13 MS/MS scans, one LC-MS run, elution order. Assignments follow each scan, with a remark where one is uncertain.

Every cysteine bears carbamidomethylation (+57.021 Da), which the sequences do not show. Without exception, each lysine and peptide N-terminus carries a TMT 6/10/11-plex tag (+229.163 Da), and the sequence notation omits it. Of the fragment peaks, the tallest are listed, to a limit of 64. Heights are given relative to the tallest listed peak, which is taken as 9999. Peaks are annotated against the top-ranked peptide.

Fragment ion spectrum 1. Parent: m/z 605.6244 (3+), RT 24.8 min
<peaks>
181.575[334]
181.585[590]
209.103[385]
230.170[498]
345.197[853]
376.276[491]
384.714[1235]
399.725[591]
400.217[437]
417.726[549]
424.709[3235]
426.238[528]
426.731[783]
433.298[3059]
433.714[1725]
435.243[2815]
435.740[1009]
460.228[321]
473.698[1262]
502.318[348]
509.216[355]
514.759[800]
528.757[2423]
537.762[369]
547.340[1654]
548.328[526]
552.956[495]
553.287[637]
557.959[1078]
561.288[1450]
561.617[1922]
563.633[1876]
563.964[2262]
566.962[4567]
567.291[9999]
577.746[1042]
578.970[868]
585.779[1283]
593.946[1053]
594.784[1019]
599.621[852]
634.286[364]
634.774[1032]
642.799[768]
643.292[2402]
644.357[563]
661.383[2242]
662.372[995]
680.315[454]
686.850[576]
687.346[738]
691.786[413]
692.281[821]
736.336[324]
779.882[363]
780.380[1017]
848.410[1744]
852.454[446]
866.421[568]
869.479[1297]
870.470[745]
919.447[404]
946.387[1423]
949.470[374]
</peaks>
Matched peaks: 376.28 = y1 | 433.30 = y2 | 547.34 = y3 | 661.38 = y4 | 399.73 = y5(2+) | 869.48 = y6 | 435.24 = y6(2+) | 345.20 = b1 | 946.39 = b5 | 473.70 = b5(2+) | 509.22 = b6(2+) | 577.75 = b7(2+) | 691.79 = b9(2+) | 644.36 = y4-NH3 | 852.45 = y6-NH3 | 426.73 = y6-NH3(2+) | 686.85 = y10-H3PO4(2+) | 848.41 = b5-H3PO4 | 424.71 = b5-H3PO4(2+) | 919.45 = b6-H3PO4 | 460.23 = b6-H3PO4(2+) | 528.76 = b7-H3PO4(2+) | 585.78 = b8-H3PO4(2+) | 642.80 = b9-H3PO4(2+) | 599.62 = prec-H2O(3+) | 209.10 = internal-AH | 230.17 = intact tag | 687.35 = y10-H3PO4(2+) 13C
First choice: DRS(+79.97)YDAHNNGK
Certainty: 99%
Calculated monoisotopic mass: 1813.8514 Da
Explained intensity: 42%
Bond coverage: 7 of 10
Neutral mass: 1813.851 Da

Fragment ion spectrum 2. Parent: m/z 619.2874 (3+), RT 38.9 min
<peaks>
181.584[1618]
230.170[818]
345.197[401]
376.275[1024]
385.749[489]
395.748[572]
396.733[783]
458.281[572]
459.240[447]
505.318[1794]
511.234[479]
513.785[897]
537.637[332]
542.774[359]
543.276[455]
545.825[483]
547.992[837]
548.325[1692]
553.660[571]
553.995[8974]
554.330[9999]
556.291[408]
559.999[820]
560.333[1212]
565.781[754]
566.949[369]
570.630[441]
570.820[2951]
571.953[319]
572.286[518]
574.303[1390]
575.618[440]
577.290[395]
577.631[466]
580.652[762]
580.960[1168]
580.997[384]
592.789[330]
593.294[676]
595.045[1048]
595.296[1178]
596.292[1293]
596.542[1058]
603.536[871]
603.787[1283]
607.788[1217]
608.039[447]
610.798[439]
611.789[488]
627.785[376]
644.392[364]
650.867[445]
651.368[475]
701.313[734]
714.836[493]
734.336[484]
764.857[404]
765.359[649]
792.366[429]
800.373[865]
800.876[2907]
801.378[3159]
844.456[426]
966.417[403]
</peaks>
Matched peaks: 376.28 = y1 | 505.32 = y2 | 396.73 = y4(2+) | 574.30 = b3 | 734.34 = b4 | 644.39 = y3-NH3 | 592.79 = y7-H3PO4(2+) | 556.29 = b3-H2O | 966.42 = b6-H3PO4 | 230.17 = intact tag
First choice: TNECYS(+79.97)MREK
Certainty: 90%
Calculated monoisotopic mass: 1854.8411 Da
Explained intensity: 11%
Bond coverage: 5 of 9
Neutral mass: 1854.840 Da

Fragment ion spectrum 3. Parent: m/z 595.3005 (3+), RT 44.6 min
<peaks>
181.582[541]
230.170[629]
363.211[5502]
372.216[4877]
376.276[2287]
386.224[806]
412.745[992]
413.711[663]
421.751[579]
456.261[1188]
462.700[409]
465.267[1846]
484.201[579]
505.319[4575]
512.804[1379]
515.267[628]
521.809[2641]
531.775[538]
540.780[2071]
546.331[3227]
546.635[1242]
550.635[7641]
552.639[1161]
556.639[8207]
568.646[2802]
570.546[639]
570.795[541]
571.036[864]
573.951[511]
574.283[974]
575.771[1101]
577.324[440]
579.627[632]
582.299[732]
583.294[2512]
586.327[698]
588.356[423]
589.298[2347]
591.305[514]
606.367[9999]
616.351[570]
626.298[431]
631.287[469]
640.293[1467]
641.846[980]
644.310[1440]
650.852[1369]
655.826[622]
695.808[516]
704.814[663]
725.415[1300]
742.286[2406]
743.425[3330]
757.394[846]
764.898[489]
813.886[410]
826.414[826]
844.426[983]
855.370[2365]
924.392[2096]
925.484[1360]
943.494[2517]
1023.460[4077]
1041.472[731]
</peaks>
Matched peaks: 376.28 = y1 | 505.32 = y2 | 606.37 = y3 | 743.43 = y4 | 372.22 = y4(2+) | 421.75 = y5(2+) | 465.27 = y6(2+) | 521.81 = y7(2+) | 586.33 = y8(2+) | 650.85 = y9(2+) | 484.20 = b2 | 742.29 = b4 | 855.37 = b5 | 1041.47 = b7 | 640.29 = b9(2+) | 704.81 = b10(2+) | 588.36 = y3-H2O | 725.42 = y4-H2O | 363.21 = y4-H2O(2+) | 412.75 = y5-H2O(2+) | 456.26 = y6-H2O(2+) | 512.80 = y7-H2O(2+) | 577.32 = y8-H2O(2+) | 641.85 = y9-H2O(2+) | 386.22 = b2-H3PO4 | 515.27 = b3-H3PO4 | 644.31 = b4-H3PO4 | 757.39 = b5-H3PO4 | 844.43 = b6-H3PO4 | 924.39 = b6-H2O | 943.49 = b7-H3PO4 | 1023.46 = b7-H2O | 540.78 = b8-H3PO4(2+) | 591.31 = b9-H3PO4(2+) | 631.29 = b9-H2O(2+) | 655.83 = b10-H3PO4(2+) | 695.81 = b10-H2O(2+) | 589.30 = prec-H2O(3+) | 230.17 = intact tag
First choice: S(+79.97)SEEISVHTEK
Certainty: 50%
Also possible: SS(+79.97)EEISVHTEK (prob. 50%)
The fragments leave the site open.
Neutral mass: 1782.880 Da

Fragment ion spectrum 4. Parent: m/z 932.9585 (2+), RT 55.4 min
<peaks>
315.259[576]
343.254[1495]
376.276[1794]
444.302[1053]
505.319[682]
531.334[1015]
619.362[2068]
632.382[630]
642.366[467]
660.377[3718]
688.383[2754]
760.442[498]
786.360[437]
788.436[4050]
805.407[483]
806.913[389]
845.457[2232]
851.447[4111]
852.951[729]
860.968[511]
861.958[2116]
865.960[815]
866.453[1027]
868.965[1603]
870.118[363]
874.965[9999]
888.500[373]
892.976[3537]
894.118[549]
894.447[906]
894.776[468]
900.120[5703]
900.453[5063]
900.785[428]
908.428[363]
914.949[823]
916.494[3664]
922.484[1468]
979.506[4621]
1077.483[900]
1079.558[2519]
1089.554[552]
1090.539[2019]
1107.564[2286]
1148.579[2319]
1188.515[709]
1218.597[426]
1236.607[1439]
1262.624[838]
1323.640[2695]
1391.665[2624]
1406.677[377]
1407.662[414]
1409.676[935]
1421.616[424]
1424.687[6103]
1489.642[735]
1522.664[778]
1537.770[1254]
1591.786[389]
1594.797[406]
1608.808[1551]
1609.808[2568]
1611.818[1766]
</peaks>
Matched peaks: 376.28 = y1 | 505.32 = y2 | 619.36 = y3 | 786.36 = y4 | 1077.48 = y7 | 1421.62 = y10 | 1522.66 = y11 | 343.25 = b1 | 444.30 = b2 | 531.33 = b3 | 660.38 = b4 | 788.44 = b5 | 845.46 = b6 | 916.49 = b7 | 1079.56 = b8 | 1489.64 = b11 | 688.38 = y4-H3PO4 | 851.45 = y5-H3PO4 | 922.48 = y6-H3PO4 | 979.51 = y7-H3PO4 | 1107.56 = y8-H3PO4 | 1188.52 = y8-NH3 | 1236.61 = y9-H3PO4 | 1323.64 = y10-H3PO4 | 1424.69 = y11-H3PO4 | 642.37 = b4-H2O | 1148.58 = b9-H3PO4 | 1262.62 = b10-H3PO4 | 1391.67 = b11-H3PO4 | 315.26 = a1 | 632.38 = a4 | 760.44 = a5 | 888.50 = a7
First choice: ITSEQGAYS(+79.97)NEK
Certainty: 99%
Calculated monoisotopic mass: 1863.9021 Da
Explained intensity: 56%
Bond coverage: 11 of 11
Neutral mass: 1863.902 Da

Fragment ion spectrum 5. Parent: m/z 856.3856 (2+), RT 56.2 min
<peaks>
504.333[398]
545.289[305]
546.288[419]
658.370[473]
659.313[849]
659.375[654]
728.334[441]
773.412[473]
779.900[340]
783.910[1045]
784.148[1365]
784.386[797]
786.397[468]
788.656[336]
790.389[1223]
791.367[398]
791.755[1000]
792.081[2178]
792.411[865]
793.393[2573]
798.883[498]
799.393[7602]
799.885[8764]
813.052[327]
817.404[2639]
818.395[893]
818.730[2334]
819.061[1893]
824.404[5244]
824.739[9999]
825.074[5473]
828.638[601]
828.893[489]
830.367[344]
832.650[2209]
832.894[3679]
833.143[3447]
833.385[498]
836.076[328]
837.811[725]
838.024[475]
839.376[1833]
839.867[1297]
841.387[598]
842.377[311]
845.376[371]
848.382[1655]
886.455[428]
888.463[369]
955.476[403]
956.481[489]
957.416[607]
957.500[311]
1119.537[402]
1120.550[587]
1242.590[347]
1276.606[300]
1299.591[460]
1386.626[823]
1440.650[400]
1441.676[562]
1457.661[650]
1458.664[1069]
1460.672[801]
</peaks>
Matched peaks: 659.31 = y5 | 545.29 = b3 | 658.37 = b4 | 886.46 = b6 | 728.33 = y6-H3PO4 | 842.38 = y7-H3PO4 | 955.48 = b7-H3PO4
First choice: SNNINNS(+79.97)YSSFR
Certainty: 85%
Calculated monoisotopic mass: 1710.7566 Da
Explained intensity: 4%
Bond coverage: 4 of 11
Neutral mass: 1710.757 Da

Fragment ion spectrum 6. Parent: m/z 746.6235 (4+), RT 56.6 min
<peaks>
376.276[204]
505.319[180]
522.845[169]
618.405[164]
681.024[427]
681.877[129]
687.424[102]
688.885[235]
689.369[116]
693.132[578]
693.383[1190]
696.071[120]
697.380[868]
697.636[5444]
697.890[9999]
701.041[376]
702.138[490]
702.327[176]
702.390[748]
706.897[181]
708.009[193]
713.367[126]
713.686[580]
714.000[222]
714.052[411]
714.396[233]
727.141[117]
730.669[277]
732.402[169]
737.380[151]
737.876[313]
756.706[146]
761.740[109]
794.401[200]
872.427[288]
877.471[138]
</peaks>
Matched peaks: 376.28 = y1 | 505.32 = y2 | 618.41 = y3 | 702.33 = b4 | 737.38 = b11(2+) | 687.42 = y4-H3PO4 | 522.85 = y5-H3PO4(2+) | 872.43 = b14-H3PO4(2+)
First choice: ENNDSSIQSIRSNS(+79.97)KS(+79.97)IEK
Certainty: 35%
Also possible: ENNDSSIQSIRS(+79.97)NSKS(+79.97)IEK (prob. 20%); ENNDS(+79.97)SIQSIRSNSKS(+79.97)IEK (prob. 15%); ENNDSS(+79.97)IQSIRSNSKS(+79.97)IEK (prob. 10%)
The fragments leave the site open.
Neutral mass: 2982.465 Da

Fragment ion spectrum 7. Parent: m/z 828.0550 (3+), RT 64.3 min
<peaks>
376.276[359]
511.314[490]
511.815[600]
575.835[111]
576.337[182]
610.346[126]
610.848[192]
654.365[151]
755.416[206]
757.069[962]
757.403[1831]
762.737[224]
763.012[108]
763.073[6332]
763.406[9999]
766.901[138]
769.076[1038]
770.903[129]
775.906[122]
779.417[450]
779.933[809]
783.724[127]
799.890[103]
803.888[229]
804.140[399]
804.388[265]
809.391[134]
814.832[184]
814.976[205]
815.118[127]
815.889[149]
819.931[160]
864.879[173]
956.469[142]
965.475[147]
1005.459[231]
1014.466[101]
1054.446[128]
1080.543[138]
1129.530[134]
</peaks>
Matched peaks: 376.28 = y1 | 654.37 = y3 | 755.42 = y4 | 511.31 = b4(2+) | 575.84 = b5(2+) | 610.35 = b6-H3PO4(2+) | 511.82 = b4(2+) 13C
First choice: RKYDES(+79.97)S(+79.97)QDTYDK
Certainty: 85%
Calculated monoisotopic mass: 2481.1435 Da
Explained intensity: 7%
Bond coverage: 5 of 12
Neutral mass: 2481.143 Da

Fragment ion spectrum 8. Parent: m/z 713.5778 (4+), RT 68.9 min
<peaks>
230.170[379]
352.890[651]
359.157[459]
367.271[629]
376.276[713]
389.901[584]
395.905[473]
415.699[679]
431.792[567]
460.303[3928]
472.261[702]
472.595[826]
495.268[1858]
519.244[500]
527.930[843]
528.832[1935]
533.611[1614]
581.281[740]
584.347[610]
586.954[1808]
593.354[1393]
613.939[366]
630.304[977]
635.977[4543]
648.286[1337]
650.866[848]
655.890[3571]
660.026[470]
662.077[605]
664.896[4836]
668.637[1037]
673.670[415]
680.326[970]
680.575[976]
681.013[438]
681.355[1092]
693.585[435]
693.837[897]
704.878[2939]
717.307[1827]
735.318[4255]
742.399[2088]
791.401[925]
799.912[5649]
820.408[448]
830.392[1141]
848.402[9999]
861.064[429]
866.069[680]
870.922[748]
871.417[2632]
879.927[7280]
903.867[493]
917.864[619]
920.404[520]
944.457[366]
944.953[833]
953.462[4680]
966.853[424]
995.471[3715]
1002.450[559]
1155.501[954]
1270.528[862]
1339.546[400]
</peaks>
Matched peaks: 376.28 = y1 | 367.27 = y2(2+) | 431.79 = y3(2+) | 460.30 = y4(2+) | 528.83 = y5(2+) | 352.89 = y5(3+) | 593.35 = y6(2+) | 395.91 = y6(3+) | 650.87 = y7(2+) | 472.26 = y8(3+) | 527.93 = y9(3+) | 1002.45 = y12(2+) | 668.64 = y12(3+) | 519.24 = b2 | 648.29 = b3 | 735.32 = b4 | 848.40 = b5 | 995.47 = b6 | 1155.50 = b7 | 1270.53 = b8 | 966.85 = b13(2+) | 584.35 = y6-H2O(2+) | 742.40 = y9-H3PO4(2+) | 799.91 = y10-H3PO4(2+) | 879.93 = y11-H3PO4(2+) | 920.40 = y11-NH3(2+) | 953.46 = y12-H3PO4(2+) | 717.31 = b4-H2O | 830.39 = b5-H2O | 1339.55 = b9-H3PO4 | 917.86 = b13-H3PO4(2+) | 820.41 = a5 | 230.17 = intact tag | 472.60 = y8(3+) 13C
First choice: ECESIFCDS(+79.97)NDEHGEKK
Certainty: 99%
Calculated monoisotopic mass: 2850.2810 Da
Explained intensity: 62%
Bond coverage: 15 of 16
Neutral mass: 2850.282 Da

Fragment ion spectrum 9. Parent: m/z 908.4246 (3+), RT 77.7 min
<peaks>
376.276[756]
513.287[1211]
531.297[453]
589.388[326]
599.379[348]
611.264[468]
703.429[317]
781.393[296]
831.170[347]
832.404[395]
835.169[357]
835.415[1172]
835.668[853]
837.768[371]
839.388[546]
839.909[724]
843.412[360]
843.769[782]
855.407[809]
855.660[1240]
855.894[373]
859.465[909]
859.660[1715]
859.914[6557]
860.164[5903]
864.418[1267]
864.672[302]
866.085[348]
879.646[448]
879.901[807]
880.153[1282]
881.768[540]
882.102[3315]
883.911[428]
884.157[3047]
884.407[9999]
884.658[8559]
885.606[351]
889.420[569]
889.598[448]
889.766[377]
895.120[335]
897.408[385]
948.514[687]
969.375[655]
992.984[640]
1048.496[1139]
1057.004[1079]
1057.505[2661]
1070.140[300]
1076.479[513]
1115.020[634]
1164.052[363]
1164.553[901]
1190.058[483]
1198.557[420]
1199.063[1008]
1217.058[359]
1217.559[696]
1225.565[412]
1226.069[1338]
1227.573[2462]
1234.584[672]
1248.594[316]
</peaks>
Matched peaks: 376.28 = y1 | 589.39 = y3 | 703.43 = y4 | 948.51 = y6 | 1057.00 = y15(2+) | 1164.05 = y17(2+) | 611.26 = b3 | 969.38 = b6 | 1048.50 = y15-NH3(2+) | 513.29 = b3-H3PO4 | 839.39 = b12-H3PO4(2+) | 1057.51 = y15(2+) 13C | 1164.55 = y17(2+) 13C
First choice: S(+79.97)VDENDYIMRNENMNNVK
Certainty: 90%
Calculated monoisotopic mass: 2722.2498 Da
Explained intensity: 14%
Bond coverage: 7 of 17
Neutral mass: 2722.252 Da

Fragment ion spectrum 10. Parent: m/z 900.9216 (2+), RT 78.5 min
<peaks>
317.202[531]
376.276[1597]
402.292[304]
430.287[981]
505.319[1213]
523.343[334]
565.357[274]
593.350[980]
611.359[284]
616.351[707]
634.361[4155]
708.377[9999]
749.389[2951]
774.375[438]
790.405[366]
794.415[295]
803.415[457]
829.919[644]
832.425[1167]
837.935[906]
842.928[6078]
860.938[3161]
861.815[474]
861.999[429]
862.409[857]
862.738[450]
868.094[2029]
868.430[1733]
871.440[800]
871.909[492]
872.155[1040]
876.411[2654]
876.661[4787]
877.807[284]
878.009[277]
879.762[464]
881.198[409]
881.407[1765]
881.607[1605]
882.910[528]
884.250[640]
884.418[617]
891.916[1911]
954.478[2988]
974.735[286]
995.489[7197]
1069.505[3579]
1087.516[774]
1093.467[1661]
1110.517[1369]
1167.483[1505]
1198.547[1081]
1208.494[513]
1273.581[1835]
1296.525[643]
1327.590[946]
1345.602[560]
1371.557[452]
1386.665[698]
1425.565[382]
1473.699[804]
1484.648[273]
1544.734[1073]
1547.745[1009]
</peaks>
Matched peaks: 376.28 = y1 | 505.32 = y2 | 634.36 = y3 | 749.39 = y4 | 1093.47 = y6 | 1208.49 = y7 | 1371.56 = y8 | 1484.65 = y9 | 317.20 = b1 | 430.29 = b2 | 593.35 = b3 | 708.38 = b4 | 871.44 = b5 | 1167.48 = b7 | 1296.53 = b8 | 1425.57 = b9 | 616.35 = y3-H2O | 832.43 = y5-H3PO4 | 995.49 = y6-H3PO4 | 1110.52 = y7-H3PO4 | 1273.58 = y8-H3PO4 | 1386.67 = y9-H3PO4 | 954.48 = b6-H3PO4 | 1069.51 = b7-H3PO4 | 1198.55 = b8-H3PO4 | 1327.59 = b9-H3PO4 | 402.29 = a2 | 565.36 = a3 | 891.92 = prec-H2O(2+)
First choice: SIYDYT(+79.97)DEEK
Certainty: 99%
Calculated monoisotopic mass: 1799.8272 Da
Explained intensity: 57%
Bond coverage: 9 of 9
Neutral mass: 1799.829 Da

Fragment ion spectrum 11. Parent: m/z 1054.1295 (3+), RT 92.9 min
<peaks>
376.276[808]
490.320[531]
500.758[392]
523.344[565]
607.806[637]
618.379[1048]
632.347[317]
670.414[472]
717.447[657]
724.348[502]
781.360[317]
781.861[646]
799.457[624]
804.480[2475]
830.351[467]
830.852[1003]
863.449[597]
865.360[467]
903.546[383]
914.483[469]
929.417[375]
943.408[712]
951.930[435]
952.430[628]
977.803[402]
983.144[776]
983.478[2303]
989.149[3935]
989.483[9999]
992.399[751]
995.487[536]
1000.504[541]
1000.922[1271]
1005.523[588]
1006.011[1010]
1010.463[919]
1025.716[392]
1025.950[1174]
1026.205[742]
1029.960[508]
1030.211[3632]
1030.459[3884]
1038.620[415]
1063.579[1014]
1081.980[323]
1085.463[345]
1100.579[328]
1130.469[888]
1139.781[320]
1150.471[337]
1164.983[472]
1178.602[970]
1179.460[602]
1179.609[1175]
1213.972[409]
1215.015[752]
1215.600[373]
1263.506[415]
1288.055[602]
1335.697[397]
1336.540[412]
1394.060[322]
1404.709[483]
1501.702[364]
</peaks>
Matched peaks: 376.28 = y1 | 490.32 = y2 | 618.38 = y3 | 717.45 = y4 | 804.48 = y5 | 903.55 = y6 | 1063.58 = y7 | 1178.60 = y8 | 1501.70 = y11 | 863.45 = b5 | 1000.50 = b6 | 500.76 = b6(2+) | 607.81 = b8(2+) | 830.35 = b11(2+) | 983.48 = b6-NH3 | 781.36 = b11-H3PO4(2+) | 1263.51 = b19-NH3(2+) | 1179.61 = y8 13C
First choice: LYNNEHVDS(+79.97)YDS(+79.97)GVDCVSVQNK
Certainty: 98%
Calculated monoisotopic mass: 3159.3663 Da
Explained intensity: 25%
Bond coverage: 12 of 21
Neutral mass: 3159.367 Da

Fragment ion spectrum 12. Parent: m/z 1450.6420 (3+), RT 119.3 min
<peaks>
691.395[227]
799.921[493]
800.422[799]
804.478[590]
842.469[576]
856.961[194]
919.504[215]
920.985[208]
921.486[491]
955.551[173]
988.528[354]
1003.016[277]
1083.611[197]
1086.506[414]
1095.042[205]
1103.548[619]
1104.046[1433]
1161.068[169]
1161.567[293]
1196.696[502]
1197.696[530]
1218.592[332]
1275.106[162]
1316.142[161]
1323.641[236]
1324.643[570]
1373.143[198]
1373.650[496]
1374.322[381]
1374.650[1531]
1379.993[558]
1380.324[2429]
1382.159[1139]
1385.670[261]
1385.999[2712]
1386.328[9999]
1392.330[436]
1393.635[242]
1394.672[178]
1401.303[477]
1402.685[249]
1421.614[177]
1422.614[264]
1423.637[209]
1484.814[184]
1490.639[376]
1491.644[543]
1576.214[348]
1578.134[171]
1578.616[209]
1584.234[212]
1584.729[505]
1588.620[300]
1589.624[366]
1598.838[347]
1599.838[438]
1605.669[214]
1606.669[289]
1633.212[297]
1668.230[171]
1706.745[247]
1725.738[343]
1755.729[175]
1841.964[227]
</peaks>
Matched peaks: 691.40 = y4 | 804.48 = y5 | 919.50 = y6 | 1086.51 = y7 | 1421.61 = y10 | 1588.62 = y11 | 842.47 = b5 | 955.55 = b6 | 1083.61 = b7 | 1196.70 = b8 | 1598.84 = b12 | 799.92 = b12(2+) | 920.99 = b14(2+) | 1103.55 = b17(2+) | 988.53 = y7-H3PO4 | 1323.64 = y10-H3PO4 | 1490.64 = y11-H3PO4 | 1605.67 = y12-H3PO4 | 1095.04 = b17-NH3(2+) | 1373.14 = b22-NH3(2+) | 800.42 = b12(2+) 13C | 1104.05 = b17(2+) 13C | 1197.70 = b8 13C | 1373.65 = b22-NH3(2+) 13C | 1422.61 = y10 13C | 1491.64 = y11-H3PO4 13C | 1589.62 = y11 13C | 1599.84 = b12 13C | 1606.67 = y12-H3PO4 13C
First choice: NNIRDIQISAEDLEYSDNNNVDS(+79.97)GYDS(+79.97)DINSNK
Certainty: 90%
Calculated monoisotopic mass: 4348.9052 Da
Explained intensity: 31%
Bond coverage: 13 of 32
Neutral mass: 4348.904 Da

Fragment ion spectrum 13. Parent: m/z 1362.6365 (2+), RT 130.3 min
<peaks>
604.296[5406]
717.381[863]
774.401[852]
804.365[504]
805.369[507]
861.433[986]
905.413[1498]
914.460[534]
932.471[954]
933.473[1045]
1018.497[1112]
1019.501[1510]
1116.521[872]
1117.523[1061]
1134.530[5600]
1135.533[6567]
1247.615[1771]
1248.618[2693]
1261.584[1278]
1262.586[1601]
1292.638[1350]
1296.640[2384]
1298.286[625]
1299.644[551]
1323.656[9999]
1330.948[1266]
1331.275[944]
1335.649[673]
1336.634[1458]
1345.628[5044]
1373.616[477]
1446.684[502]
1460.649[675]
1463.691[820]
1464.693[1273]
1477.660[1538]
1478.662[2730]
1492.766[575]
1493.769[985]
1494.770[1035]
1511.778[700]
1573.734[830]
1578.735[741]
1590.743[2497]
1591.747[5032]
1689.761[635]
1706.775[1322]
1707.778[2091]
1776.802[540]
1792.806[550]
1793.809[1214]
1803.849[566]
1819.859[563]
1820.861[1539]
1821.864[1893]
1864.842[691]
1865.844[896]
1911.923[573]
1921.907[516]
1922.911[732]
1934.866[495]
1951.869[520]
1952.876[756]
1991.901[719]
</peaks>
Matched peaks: 804.37 = y6 | 905.41 = y7 | 1018.50 = y8 | 1261.58 = y10 | 1477.66 = y12 | 1590.74 = y13 | 1792.81 = y15 | 604.30 = b3 | 717.38 = b4 | 774.40 = b5 | 861.43 = b6 | 932.47 = b7 | 1019.50 = b8 | 1134.53 = b9 | 1247.62 = b10 | 1463.69 = b12 | 1706.78 = b14 | 1819.86 = b15 | 1292.64 = y11-H3PO4 | 1492.77 = y13-H3PO4 | 914.46 = b7-H2O | 1116.52 = b9-H2O | 1689.76 = b14-NH3 | 805.37 = y6 13C | 933.47 = b7 13C | 1117.52 = b9-H2O 13C | 1135.53 = b9 13C | 1248.62 = b10 13C | 1262.59 = y10 13C | 1464.69 = b12 13C | 1478.66 = y12 13C | 1493.77 = y13-H3PO4 13C | 1494.77 = y13-H3PO4 13C2 | 1707.78 = b14 13C
First choice: VCDLGSASDISENEITSYLVS(+79.97)R
Certainty: 40%
Also possible: VCDLGSASDISENEITSY(+79.97)LVSR (prob. 35%); VCDLGSASDISENEITS(+79.97)YLVSR (prob. 20%)
The fragments leave the site open.
Neutral mass: 2723.258 Da

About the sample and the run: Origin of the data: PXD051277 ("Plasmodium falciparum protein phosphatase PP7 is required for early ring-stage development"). In terms of species, the sample is from Plasmodium falciparum 3D7. Sample details: strain: 3D7 DiCre PP7-HA:loxP; material: schizonts (saponin-lysed parasite pellet); medium: RPMI 1640 with Albumax II in human erythrocytes; extract: SMOAC phosphopeptide enrichment, basic reversed-phase fractionation; tmt channels: vehicle (DMSO) vs rapamycin-induced PP7 disruption, 5 each; fraction: fraction 4. Proteins were subjected to digestion with trypsin. The instrument was Orbitrap Eclipse, and the fragmentation method was CID.